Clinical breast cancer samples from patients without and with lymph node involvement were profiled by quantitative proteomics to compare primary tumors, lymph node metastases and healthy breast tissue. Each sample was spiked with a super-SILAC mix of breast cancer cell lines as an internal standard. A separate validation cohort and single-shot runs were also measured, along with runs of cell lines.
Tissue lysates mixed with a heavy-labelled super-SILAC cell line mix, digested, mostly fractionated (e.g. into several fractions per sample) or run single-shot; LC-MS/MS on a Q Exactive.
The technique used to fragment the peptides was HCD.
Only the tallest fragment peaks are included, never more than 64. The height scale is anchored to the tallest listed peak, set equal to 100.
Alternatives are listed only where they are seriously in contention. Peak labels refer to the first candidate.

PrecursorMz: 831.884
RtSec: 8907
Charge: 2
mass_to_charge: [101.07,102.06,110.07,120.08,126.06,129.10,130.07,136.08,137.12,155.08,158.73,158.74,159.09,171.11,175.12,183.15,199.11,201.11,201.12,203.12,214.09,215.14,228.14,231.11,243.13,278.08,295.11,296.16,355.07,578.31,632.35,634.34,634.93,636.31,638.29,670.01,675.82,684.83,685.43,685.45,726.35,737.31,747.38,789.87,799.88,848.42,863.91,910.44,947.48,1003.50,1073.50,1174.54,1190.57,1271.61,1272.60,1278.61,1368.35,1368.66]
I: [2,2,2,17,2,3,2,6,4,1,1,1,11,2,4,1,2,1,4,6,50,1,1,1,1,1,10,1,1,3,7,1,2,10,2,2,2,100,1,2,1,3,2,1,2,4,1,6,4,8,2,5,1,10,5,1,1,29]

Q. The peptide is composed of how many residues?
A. 13 residues.

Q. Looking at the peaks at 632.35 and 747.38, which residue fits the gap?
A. The difference is 115.03, which corresponds to aspartate (D), residue mass 115.03.

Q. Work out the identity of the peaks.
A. y11 2+ (684.83), y11 (1368.66), immonium F (120.08), immonium W (159.09), b2 (295.11), y10 2+ (636.31), y10 (1271.61), y5 (632.35), y7 (910.44), immonium Y (136.08), y9 (1174.54), int SL (201.12), y1 (175.12), int PPTYYD (737.31), y6 (747.38), y11-H2O 2+ (675.82), y8 (1073.50), int PT (199.11), precursor-CH4SO 2+ (799.88), int PT-CO (171.11), int PPT (296.16), b2-CH4SO (231.11)

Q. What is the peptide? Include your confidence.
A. {"FM[Oxidation]PPTYYDAWSLR": "99%"}

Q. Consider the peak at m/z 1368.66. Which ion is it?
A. At m/z 1368.66 the ion is y11, which denotes the last 11 residues (PPTYYDAWSLR), charge 1+.

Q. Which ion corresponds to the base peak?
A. The peak at m/z 684.83 is the ion y11 2+, which here means the last 11 residues (PPTYYDAWSLR), charge 2+.

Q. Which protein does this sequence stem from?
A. Annexin A7 (ANXA7, P20073), residues 255 to 267.